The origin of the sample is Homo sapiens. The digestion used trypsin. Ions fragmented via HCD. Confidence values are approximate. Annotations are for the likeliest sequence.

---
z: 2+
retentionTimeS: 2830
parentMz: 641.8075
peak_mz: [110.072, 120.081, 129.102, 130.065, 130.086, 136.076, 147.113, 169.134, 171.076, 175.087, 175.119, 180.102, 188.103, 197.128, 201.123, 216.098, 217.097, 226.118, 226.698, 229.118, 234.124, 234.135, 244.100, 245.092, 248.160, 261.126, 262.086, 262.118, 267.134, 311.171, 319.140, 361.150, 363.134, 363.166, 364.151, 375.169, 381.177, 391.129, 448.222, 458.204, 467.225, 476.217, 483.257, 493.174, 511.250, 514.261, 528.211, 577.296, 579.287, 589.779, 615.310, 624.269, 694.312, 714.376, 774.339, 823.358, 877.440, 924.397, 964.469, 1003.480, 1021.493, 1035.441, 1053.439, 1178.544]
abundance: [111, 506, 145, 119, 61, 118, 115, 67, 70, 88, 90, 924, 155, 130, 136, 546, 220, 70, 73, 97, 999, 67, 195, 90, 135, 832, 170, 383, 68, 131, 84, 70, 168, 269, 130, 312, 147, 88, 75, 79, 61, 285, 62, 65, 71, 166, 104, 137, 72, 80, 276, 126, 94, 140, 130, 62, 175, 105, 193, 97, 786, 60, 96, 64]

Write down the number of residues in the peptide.
The peptide has 11 residues.

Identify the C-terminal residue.
K = lysine.

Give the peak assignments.
110.072 is imm H, 120.081 is imm F, 129.102 is y1-H2O, 130.086 is y1-NH3, 136.076 is imm Y, 147.113 is y1, 234.124 is a2, 245.092 is b2-NH3, 248.160 is y2, 262.118 is b2, 319.140 is b3, 467.225 is int. VTHE, 511.250 is y9(2+), 514.261 is y4, 615.310 is y5, 714.376 is y6, 877.440 is y7, 964.469 is y8, 1003.480 is y9-H2O, 1021.493 is y9

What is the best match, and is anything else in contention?
- NFGSYVTHETK	99%